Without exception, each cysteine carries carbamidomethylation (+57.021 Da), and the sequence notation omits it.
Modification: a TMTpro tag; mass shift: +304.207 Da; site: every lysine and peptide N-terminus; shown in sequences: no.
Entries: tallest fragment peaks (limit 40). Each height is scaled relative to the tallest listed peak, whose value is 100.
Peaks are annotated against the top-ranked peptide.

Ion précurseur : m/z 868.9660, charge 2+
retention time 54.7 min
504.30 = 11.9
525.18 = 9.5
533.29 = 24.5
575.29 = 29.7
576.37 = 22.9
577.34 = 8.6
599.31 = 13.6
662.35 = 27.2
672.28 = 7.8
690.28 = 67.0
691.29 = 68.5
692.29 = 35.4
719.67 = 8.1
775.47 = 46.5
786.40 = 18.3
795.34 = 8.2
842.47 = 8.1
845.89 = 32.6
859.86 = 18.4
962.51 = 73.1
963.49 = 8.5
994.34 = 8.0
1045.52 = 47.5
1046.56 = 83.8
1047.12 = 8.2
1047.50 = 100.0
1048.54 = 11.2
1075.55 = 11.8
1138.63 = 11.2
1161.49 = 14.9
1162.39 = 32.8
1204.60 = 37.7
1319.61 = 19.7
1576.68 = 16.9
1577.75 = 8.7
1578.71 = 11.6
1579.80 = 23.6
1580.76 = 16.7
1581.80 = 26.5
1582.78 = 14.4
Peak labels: {"599.31": "y6", "962.51": "y9 +PHE", "1075.55": "y10 +I", "1204.60": "y11 +E", "1319.61": "y12 +D", "533.29": "b2 +LD", "662.35": "b3 +E", "775.47": "b4 +I", "1138.63": "b7 +PHE", "859.86": "p-H2O 2+", "963.49": "y9 isotope"}
Peptide matches:
1. LDEIPHEAANPAR - very likely
Modified residues: only the fixed ones
Theoretical neutral mass: 1735.9178 Da
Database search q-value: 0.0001
Precursor neutral mass: 1735.917 Da
Order not shown by the fragments: P5-E7, A8-R13

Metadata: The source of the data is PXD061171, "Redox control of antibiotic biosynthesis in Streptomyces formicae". Material from Streptomyces formicae was analysed. Sample details: material: whole-cell biomass; medium: SFM agar; time: 5 days growth. The digestion used trypsin. Spectra from Orbitrap Eclipse, fragmentation method CID. The fragment scans are low resolution (about ±0.5 m/z).